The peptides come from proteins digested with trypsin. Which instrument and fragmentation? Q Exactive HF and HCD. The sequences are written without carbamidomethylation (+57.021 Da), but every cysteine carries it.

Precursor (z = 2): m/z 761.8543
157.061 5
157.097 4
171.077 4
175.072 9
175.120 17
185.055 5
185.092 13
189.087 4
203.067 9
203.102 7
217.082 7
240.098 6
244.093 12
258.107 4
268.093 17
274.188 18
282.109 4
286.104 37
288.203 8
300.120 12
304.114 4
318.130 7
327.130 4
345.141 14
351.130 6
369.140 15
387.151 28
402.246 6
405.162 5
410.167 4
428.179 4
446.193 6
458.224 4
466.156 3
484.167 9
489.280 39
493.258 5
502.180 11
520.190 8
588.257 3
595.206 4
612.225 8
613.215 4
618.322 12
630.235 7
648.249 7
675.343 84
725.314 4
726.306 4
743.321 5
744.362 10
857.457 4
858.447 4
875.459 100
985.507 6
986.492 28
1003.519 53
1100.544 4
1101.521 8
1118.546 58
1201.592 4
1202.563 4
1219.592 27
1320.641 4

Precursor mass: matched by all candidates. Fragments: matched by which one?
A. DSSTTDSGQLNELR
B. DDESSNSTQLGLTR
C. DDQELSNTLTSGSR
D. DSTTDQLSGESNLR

Choose D, DSTTDQLSGESNLR.

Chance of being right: 99%
What each peak is:
- 175.120: y(1) +R
- 288.203: y(2) +L
- 402.246: y(3) +N
- 489.280: y(4) +S
- 618.322: y(5) +E
- 675.343: y(6) +G
- 875.459: y(8) +LS
- 1003.519: y(9) +Q
- 1118.546: y(10) +D
- 1219.592: y(11) +T
- 1320.641: y(12) +T
- 203.067: b(2) +DS
- 304.114: b(3) +T
- 405.162: b(4) +T
- 520.190: b(5) +D
- 648.249: b(6) +Q
- 744.362: y(7)-H2O
- 857.457: y(8)-H2O
- 985.507: y(9)-H2O
- 986.492: y(9)-NH3
- 493.258: y(9)-H2O++
- 1100.544: y(10)-H2O
- 1101.521: y(10)-NH3
- 1201.592: y(11)-H2O
- 1202.563: y(11)-NH3
- 185.055: b(2)-H2O
- 286.104: b(3)-H2O
- 387.151: b(4)-H2O
- 502.180: b(5)-H2O
- 630.235: b(6)-H2O
- 743.321: b(7)-H2O
- 175.072: a(2)
- 171.077: int ST-H2O
- 185.092: int TT-H2O
- 189.087: int ST
- 203.102: int TT
- 217.082: int TD
- 244.093: int DQ
- 300.120: int TTD-H2O
- 318.130: int TTD
- 327.130: int TDQ-H2O
- 345.141: int TDQ
- 458.224: int TDQL